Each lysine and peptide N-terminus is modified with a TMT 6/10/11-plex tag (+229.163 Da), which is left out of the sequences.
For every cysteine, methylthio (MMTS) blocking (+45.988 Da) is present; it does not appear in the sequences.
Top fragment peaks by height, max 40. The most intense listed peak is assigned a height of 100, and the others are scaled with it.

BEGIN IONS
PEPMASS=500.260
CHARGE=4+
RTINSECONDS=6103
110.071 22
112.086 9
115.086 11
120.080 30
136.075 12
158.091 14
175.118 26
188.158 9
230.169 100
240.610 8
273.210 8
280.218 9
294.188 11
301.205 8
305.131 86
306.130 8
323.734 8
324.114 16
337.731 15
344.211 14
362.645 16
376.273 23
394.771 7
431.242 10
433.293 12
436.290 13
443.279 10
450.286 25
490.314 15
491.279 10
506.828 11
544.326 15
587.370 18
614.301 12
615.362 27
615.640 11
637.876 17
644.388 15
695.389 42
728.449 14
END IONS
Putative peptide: KSPQIFDDERCR
Certainty: 99%
Modified residues: only the fixed ones
Calculated mass: 1997.0228 Da
Explained intensity: 56%
Bonds covered: 8 of 11
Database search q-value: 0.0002
Order not shown by the fragments: K1-S2, P3-Q4, F6-D7
Labelled peaks: {"230.169": "whole tag", "305.131": "y4^2+", "695.389": "b8^2+", "120.080": "immonium F", "175.118": "y1", "450.286": "b4^2+", "637.876": "b7^2+", "362.645": "y5^2+", "324.114": "y2", "337.731": "b2^2+", "158.091": "y1-NH3", "506.828": "b5^2+", "112.086": "immonium R-NH3", "240.610": "y3^2+"}

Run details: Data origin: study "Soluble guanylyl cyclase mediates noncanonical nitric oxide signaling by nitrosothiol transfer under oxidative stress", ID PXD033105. Organisms in this study: Mus musculus and Rattus norvegicus. Digestion enzyme: trypsin. Instrument | Q Exactive HF.